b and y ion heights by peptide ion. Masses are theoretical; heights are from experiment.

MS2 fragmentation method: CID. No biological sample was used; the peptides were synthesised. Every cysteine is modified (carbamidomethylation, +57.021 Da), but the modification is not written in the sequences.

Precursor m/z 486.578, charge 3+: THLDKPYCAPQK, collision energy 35
147.113 2 y1
222.134 6 y4^2+
239.114 38 b2
346.690 1 b6^2+
352.198 11 b3
372.224 5 y3
428.222 2 b7^2+
432.208 18 y7^2+
443.261 4 y4
467.225 5 b4
496.255 18 y8^2+
508.237 2 b8^2+
543.755 11 b9^2+
553.769 15 y9^2+
592.282 3 b10^2+
595.320 4 b5
603.292 9 y5
610.311 100 y10^2+
656.311 19 b11^2+
678.840 3 y11^2+
766.355 4 y6
863.408 25 y7
1086.504 3 b9

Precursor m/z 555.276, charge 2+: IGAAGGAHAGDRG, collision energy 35
171.113 6 b2
232.140 16 y2
242.150 14 b3
306.646 6 y6^2+
313.187 7 b4
342.165 10 y7^2+
347.167 4 y3
370.208 8 b5
382.196 5 b10^2+
399.186 42 y9^2+
404.189 36 y4
427.230 4 b6
434.705 76 y10^2+
470.223 100 y11^2+
475.226 52 y5
498.267 94 b7
517.760 24 b12^2+
612.285 68 y6
635.326 29 b8
683.322 25 y7
706.363 26 b9
740.343 44 y8
763.385 4 b10
797.365 89 y9
868.402 19 y10
878.411 20 b11
939.439 6 y11
996.461 5 y12

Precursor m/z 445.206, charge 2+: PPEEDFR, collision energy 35
322.187 100 y2
396.680 19 y6^2+
437.214 3 y3
566.257 2 y4
568.225 89 b5
695.299 3 y5
792.352 10 y6

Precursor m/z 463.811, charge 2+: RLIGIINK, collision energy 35
147.113 8 y1
244.166 16 y4^2+
261.156 28 y2
270.192 4 b2
374.240 15 y3
383.277 8 b3
440.298 5 b4
544.345 5 y5
553.382 62 b5
657.429 4 y6
666.466 100 b6
770.513 4 y7
780.509 47 b7

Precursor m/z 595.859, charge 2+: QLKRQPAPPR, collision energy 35
175.119 15 y1
242.150 3 b2
269.161 4 y5^2+
272.172 11 y2
327.706 2 b5^2+
333.190 2 y6^2+
369.224 41 y3
370.245 10 b3
376.232 4 b6^2+
411.241 5 y7^2+
411.751 3 b7^2+
440.262 7 y4
460.277 4 b8^2+
475.288 17 y8^2+
508.804 20 b9^2+
526.346 17 b4
531.830 70 y9^2+
537.314 100 y5
654.405 16 b5
665.373 40 y6
751.457 2 b6
821.474 2 y7
822.494 54 b7
919.547 8 b8
949.569 2 y8
1016.600 36 b9

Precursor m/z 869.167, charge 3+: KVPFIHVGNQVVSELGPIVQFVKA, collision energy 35
451.279 2 y8^2+
464.287 2 y4
560.817 2 b10^2+
585.376 2 b5
592.345 4 y5
610.351 8 b11^2+
644.369 2 y12^2+
659.885 8 b12^2+
691.414 4 y6
693.903 4 y13^2+
703.401 6 b13^2+
722.435 5 b6
743.437 1 y14^2+
767.922 23 b14^2+
804.498 5 y7
807.467 2 y15^2+
821.503 3 b7
824.464 100 b15^2+
852.975 48 b16^2+
892.999 2 y17^2+
901.551 30 y8
942.533 3 y18^2+
958.044 4 b18^2+
958.572 42 y9
992.568 3 b9
1007.578 14 b19^2+
1011.063 4 y19^2+
1067.605 2 y20^2+
1071.656 19 y10
1120.626 2 b10
1141.139 1 y21^2+
1145.141 5 b21^2+
1189.665 19 y22^2+
1194.676 40 b22^2+
1200.699 3 y11
1219.695 2 b11
1239.199 2 y23^2+
1287.731 9 y12
1386.799 3 y13

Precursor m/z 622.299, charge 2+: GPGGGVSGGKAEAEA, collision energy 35
212.103 2 b3
269.124 3 b4
290.135 1 y3
326.146 10 b5
377.696 2 b10^2+
413.214 1 b11^2+
425.214 34 b6
459.730 2 y10^2+
477.736 9 b12^2+
490.214 2 y5
512.246 13 b7
513.254 6 b13^2+
545.262 2 y13^2+
569.268 36 b8
577.775 100 b14^2+
593.789 7 y14^2+
626.289 1 b9
675.331 7 y7
732.352 30 y8
754.384 11 b10
819.384 85 y9
825.421 3 b11
918.453 9 y10
954.464 19 b12
975.474 8 y11
1032.496 3 y12
1089.517 5 y13

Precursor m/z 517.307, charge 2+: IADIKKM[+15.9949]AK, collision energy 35
185.128 21 b2
300.155 68 b3
365.185 16 y3
367.733 47 y6^2+
408.736 5 b7^2+
413.239 16 b4
425.247 95 y7^2+
444.255 5 b8^2+
460.765 100 y8^2+
493.280 47 y4
541.334 5 b5
621.375 42 y5
669.429 11 b6
734.459 42 y6
816.465 16 b7
849.486 32 y7
887.502 26 b8
920.523 11 y8

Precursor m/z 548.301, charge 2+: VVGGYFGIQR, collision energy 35
175.119 2 y1
199.144 17 b2
256.166 2 b3
303.178 6 y2
313.187 2 b4
392.211 2 y6^2+
416.262 3 y3
449.233 12 y8^2+
473.283 21 y4
476.250 12 b5
498.767 13 y9^2+
620.352 30 y5
623.319 9 b6
680.340 2 b7
783.415 8 y6
793.424 3 b8
840.436 6 y7
897.458 100 y8
921.483 3 b9
996.526 1 y9